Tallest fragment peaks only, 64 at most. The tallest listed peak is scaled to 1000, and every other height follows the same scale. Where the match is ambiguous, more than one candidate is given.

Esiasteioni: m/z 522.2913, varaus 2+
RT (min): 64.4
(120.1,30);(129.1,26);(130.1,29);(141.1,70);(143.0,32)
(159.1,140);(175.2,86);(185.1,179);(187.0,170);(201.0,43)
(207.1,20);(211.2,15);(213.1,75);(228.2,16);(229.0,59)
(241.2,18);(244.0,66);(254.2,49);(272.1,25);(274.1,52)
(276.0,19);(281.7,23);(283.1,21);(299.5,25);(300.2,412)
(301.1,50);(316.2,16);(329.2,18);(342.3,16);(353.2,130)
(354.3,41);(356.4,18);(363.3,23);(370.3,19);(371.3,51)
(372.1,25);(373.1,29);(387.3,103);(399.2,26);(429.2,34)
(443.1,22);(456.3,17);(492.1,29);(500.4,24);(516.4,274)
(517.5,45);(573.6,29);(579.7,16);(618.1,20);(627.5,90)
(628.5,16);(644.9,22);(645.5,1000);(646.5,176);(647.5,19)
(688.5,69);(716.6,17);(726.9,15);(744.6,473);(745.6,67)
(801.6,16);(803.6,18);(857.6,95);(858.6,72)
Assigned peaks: y_1 +R at 175.2 | y_2 +V at 274.1 | y_3 +I at 387.3 | y_4 +E at 516.4 | y_5 +E at 645.5 | y_6 +V at 744.6 | y_7 +L at 857.6 | b_2 +AD at 187.0 | b_3 +L at 300.2 | b_4 +V at 399.2 | y_5-H2O at 627.5 | a_2 at 159.1 | a_3 at 272.1 | a_4 at 371.3 | y_4 isotope at 517.5 | y_5-H2O isotope at 628.5 | y_5 isotope at 646.5 | y_6 isotope at 745.6
Peptide: ADLVEEIVR, high, 99%
Monoisotopic mass: 1042.5659 Da | Bonds covered: 7 of 8 | Observed mass: 1042.568 Da | Order not shown by the fragments: A1-D2

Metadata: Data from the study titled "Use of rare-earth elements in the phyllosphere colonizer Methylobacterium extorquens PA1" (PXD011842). Origin (species): Methylorubrum extorquens PA1. Sample details: strain: PA1; material: bacterial cells. Cleaved with trypsin. Precursors were fragmented using HCD; instrument: Orbitrap Fusion. Low-resolution MS/MS; allow 0.5 m/z on fragment masses.